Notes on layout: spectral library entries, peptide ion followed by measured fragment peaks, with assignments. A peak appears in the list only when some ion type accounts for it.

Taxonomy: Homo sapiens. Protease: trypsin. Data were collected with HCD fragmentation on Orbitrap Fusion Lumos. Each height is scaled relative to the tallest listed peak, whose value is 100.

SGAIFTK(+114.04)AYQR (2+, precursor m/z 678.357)
145.060 9 b2
175.119 7 y1
216.097 39 b3
301.187 20 a4
329.183 9 b4
466.241 12 y3
537.282 16 y4
779.420 36 y5
880.464 47 y6
1027.532 100 y7
1140.611 15 y8
Posterior probability: 0.99

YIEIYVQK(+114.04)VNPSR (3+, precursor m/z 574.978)
215.140 21 internal-IE-CO
243.134 26 internal-IE
249.160 100 a2
277.155 34 b2
359.205 37 y3
406.197 25 b3
473.247 46 y4
572.316 47 y5
814.458 38 y6
942.516 42 y7
1024.552 18 y8-NH3
1041.591 32 y8
Posterior probability: 0.99

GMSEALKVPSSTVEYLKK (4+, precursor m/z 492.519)
161.074 76 a2
171.076 12 internal-ST-H2O
173.128 47 internal-TV-CO
189.068 25 b2
189.087 70 internal-ST
199.071 10 internal-SE-H2O
201.124 21 internal-TV
217.082 59 internal-SE
242.187 24 internal-LK
275.207 25 y2
288.120 40 internal-SEA
293.113 10 internal-EY
313.225 10 internal-ALK
331.699 16 y5-H2O++
341.257 9 internal-LKV
384.552 13 y10+++
384.882 15 y10+++ iso1
388.295 11 y3
401.205 13 internal-SEAL
412.292 43 internal-ALKV
484.278 10 y8++
527.788 9 y9++
551.356 45 y4
576.321 76 y10++
593.668 19 y16+++
594.004 23 y16+++ iso1
625.849 11 y11++
662.388 18 y5-H2O
680.399 95 y5
689.902 15 y12++
746.440 12 y13++
779.466 42 y6
781.959 24 y14++
816.429 11 b8
880.510 22 y7
967.546 26 y8
1054.578 32 y9
1133.611 9 y10-H2O
1151.631 100 y10
1250.697 18 y11
Posterior probability: 0.99